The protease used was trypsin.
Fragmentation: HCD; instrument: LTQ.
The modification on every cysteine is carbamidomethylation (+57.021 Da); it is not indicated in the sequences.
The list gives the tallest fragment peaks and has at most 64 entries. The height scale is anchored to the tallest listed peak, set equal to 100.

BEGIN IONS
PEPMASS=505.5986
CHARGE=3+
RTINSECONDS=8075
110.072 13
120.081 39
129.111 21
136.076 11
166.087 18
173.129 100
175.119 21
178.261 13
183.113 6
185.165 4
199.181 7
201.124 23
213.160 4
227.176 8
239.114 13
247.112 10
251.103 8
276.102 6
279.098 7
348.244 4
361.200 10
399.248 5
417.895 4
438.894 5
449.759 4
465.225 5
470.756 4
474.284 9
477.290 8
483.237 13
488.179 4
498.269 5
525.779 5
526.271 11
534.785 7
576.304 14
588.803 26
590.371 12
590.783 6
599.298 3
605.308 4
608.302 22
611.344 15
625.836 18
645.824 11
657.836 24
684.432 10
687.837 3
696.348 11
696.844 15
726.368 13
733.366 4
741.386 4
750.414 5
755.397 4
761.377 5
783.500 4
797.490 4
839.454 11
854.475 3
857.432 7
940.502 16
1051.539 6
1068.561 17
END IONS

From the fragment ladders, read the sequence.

The neutral mass calculated from the precursor m/z 505.5986 and charge 3+ is 1513.774 Da.

y ladder as read from the C-terminus, with water plus a proton (19.018) as the base:
y1 175.119: +156.101 = R
y2 361.200: +186.081 = W
y3 474.284: +113.084 = L/I
y4 611.344: +137.060 = H
y5 726.368: +115.024 = D
y6 839.454: +113.086 = L/I
y7 940.502: +101.048 = T
y8 1068.561: +128.059 = Q
From the last y ion up to MH+: 446.22 = an unresolved gap

Result: [gap 446.22]QTLDHLWR, incomplete where a mass is shown. I and L are not distinguished.

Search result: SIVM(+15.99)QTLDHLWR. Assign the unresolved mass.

SIVM(+15.99) weighs 446.220, for the gap of 446.22.
Its calculated mass is 1513.771 Da, and the precursor gives 1513.774.

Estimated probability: 99%
Identified fragments: imm H 110.072, a2 173.129, y1 175.119, b2-H2O 183.113, internal IV-CO 185.165, b2 201.124, internal IV 213.160, internal VM(+15.99) 247.112, internal M(+15.99)Q 276.102, y2 361.200, y10+++ 438.894, y7++ 470.756, y3 474.284, y8-H2O++ 525.779, y8-NH3++ 526.271, y8++ 534.785, y9-CH4SO++ 576.304, y9-H2O++ 599.298, y9++ 608.302, y4 611.344, y10-CH4SO++ 625.836, y10++ 657.836, y5 726.368, y6 839.454, y7 940.502, y8-NH3 1051.539, y8 1068.561